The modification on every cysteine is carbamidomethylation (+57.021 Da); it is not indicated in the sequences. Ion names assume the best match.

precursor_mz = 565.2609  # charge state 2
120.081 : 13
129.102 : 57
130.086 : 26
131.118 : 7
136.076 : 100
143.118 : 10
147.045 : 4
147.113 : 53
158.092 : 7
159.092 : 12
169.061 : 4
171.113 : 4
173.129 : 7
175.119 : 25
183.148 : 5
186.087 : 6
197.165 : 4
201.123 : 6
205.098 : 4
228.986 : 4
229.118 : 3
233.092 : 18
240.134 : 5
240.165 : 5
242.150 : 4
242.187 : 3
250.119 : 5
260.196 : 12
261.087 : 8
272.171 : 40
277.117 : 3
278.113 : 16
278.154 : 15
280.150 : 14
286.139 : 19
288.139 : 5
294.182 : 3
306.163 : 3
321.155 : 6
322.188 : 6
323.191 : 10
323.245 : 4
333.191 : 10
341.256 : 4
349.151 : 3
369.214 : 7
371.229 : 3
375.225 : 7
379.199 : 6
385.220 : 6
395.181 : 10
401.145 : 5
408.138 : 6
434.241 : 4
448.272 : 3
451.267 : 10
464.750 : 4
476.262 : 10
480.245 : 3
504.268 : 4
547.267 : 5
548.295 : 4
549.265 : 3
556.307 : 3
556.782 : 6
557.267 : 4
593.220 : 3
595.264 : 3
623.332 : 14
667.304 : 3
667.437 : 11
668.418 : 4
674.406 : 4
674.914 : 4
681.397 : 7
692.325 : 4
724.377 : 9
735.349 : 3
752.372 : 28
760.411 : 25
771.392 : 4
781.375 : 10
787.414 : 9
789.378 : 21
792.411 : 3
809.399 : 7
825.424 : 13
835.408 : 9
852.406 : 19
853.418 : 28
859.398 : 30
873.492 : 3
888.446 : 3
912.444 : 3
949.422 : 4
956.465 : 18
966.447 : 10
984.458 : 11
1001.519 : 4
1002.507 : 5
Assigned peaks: 147.11 is y1 +K | 260.20 is y2 +L | 375.23 is y3 +D | 504.27 is y4 +E | 781.38 is y6 +NY | 852.41 is y7 +A | 966.45 is y8 +N | 278.11 is b2 +YN | 349.15 is b3 +A | 129.10 is y1-H2O | 130.09 is y1-NH3 | 242.19 is y2-H2O | 949.42 is y8-NH3 | 261.09 is b2-NH3 | 250.12 is a2 | 321.16 is a3 | 408.14 is internal YED | 136.08 is Imm-Y
Likeliest peptide: YNANYEDLK
Assignment confidence: 99%
Theoretical neutral mass: 1128.5088 Da; Share of listed intensity explained: 34%; Bond coverage: 7 of 8; Neutral mass: 1128.507 Da
Another precursor seems to contribute: RGYVFETMK, 2+, precursor 565.79. Ions: 278.15 is y2 | 379.20 is y3 | 476.26 is b4 | 623.33 is b5 | 752.37 is b6 | 853.42 is b7 | 984.46 is b8

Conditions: Conditions of this sample: organism: Metallosphaera javensis; material: whole cells; treatment: none (host monoculture). The digesting enzyme was trypsin. Measured on Orbitrap Exploris 480 (HCD).